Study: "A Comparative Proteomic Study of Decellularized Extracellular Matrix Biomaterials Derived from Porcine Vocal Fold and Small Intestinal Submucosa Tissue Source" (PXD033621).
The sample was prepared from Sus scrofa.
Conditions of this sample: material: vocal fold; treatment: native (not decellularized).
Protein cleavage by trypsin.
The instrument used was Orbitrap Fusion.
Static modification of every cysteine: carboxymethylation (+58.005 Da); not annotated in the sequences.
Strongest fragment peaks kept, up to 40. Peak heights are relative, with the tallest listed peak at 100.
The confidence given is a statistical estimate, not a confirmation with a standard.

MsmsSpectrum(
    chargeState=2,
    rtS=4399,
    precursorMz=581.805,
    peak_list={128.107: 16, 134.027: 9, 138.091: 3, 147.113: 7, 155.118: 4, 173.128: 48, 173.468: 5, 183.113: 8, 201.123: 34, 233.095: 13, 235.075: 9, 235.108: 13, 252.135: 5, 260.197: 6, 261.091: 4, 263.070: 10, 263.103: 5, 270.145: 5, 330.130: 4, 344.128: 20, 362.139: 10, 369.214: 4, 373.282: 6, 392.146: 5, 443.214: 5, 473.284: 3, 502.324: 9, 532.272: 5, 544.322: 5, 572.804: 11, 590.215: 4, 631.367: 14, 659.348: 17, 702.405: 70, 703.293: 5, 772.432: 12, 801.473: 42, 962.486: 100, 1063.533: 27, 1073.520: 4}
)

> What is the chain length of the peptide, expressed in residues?
10 residues.

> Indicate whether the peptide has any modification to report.
Negative.

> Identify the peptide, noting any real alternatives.
VTCVAEELLK (prob. 99%)

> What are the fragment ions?
| m/z | ion |
|---|---|
| 147.113 | y1 |
| 260.197 | y2 |
| 373.282 | y3 |
| 502.324 | y4 |
| 631.367 | y5 |
| 702.405 | y6 |
| 801.473 | y7 |
| 962.486 | y8 |
| 1063.533 | y9 |
| 532.272 | y9 2+ |
| 201.123 | b2 |
| 362.139 | b3 |
| 183.113 | b2-H2O |
| 344.128 | b3-H2O |
| 173.128 | a2 |
| 572.804 | precursor-H2O 2+ |
| 233.095 | int CV-CO |
| 235.075 | int TC-CO |
| 261.091 | int CV |
| 263.070 | int TC |
| 330.130 | int AEE |
| 443.214 | int AEEL |

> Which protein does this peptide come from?
Serotransferrin (TF, P09571), residues 603 to 612 (not unique: other genes encoding it, 30).